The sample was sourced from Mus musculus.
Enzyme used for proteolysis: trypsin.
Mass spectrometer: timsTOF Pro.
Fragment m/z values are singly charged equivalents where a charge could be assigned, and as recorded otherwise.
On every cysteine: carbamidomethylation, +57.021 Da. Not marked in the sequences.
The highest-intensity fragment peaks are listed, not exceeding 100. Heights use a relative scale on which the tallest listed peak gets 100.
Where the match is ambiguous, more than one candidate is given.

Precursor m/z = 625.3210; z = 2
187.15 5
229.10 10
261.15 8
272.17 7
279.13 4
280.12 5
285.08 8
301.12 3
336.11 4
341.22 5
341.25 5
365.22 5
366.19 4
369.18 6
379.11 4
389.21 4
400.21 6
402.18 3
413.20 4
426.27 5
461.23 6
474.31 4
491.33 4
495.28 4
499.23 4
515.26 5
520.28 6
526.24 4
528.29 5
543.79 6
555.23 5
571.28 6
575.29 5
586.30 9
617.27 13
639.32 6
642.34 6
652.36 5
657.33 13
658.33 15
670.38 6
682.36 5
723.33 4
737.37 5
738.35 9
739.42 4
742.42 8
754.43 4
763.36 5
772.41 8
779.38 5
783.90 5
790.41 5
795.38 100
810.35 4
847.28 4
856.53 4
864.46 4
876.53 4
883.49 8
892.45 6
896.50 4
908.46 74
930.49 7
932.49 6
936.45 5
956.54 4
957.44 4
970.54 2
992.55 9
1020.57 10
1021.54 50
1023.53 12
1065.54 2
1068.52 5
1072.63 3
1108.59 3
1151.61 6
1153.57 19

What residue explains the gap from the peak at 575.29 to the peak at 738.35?
It works out to 163.06, which fits tyrosine (Y) (residue mass 163.06).

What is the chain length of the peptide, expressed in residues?
It contains 10 residues.

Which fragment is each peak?
y6 at 795.38 | y7 at 908.46 | y8 at 1021.54 | b2 at 229.10 | y5 at 738.35 | y4 at 575.29 | y3 at 389.21

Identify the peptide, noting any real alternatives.
PMILGYWN[+0.9840]VR (90%)

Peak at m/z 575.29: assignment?
m/z 575.29 is labelled y4, which refers to the last 4 residues (WNVR), charge 1+.

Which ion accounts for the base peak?
For m/z 795.38, the assignment is y6: the last 6 residues (GYWNVR), charge 1+.